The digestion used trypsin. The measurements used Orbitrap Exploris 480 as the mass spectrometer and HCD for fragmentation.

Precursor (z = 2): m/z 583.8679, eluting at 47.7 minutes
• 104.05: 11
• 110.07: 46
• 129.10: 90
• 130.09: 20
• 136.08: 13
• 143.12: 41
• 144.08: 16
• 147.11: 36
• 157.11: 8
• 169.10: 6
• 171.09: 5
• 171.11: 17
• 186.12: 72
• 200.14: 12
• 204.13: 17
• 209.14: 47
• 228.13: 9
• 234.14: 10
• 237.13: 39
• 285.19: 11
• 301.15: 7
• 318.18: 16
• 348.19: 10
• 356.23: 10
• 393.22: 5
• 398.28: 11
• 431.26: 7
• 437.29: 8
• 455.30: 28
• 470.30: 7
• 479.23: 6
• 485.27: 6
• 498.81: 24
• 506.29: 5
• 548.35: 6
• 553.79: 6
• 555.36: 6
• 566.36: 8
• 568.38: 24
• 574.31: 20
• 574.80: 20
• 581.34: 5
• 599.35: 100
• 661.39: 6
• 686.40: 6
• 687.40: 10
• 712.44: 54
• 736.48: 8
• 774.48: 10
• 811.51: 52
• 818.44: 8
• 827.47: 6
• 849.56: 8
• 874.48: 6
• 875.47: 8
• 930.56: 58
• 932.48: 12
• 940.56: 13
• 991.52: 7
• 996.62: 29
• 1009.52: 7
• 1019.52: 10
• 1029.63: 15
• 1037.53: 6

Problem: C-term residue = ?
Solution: Lysine [K].

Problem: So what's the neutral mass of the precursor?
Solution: Applying (m/z − 1.00728) × 2 yields 1165.721 Da.

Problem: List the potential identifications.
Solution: AVGKVIPALNGK (confidence 0.99)

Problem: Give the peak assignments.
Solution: 129.10 y1-H2O; 130.09 y1-NH3; 143.12 a2; 147.11 y1; 169.10 internal-PA; 171.11 b2; 186.12 y2-H2O; 200.14 a3; 204.13 y2; 228.13 b3; 285.19 internal-VGK; 301.15 y3-NH3; 318.18 y3; 356.23 b4; 398.28 internal-GKVI; 431.26 y4; 437.29 b5-H2O; 455.30 b5; 470.30 y9^2; 485.27 y5-NH3; 498.81 y10^2; 548.35 y11^2; 568.38 b6; 599.35 y6; 712.44 y7; 811.51 y8; 849.56 b9; 996.62 y10
Further peaks fit a co-eluting peptide: HVGVLATAGTIK [z=2] - 237.13 b2; 393.22 b4; 661.39 y7; 774.48 y8; 930.56 y10; 1029.63 y11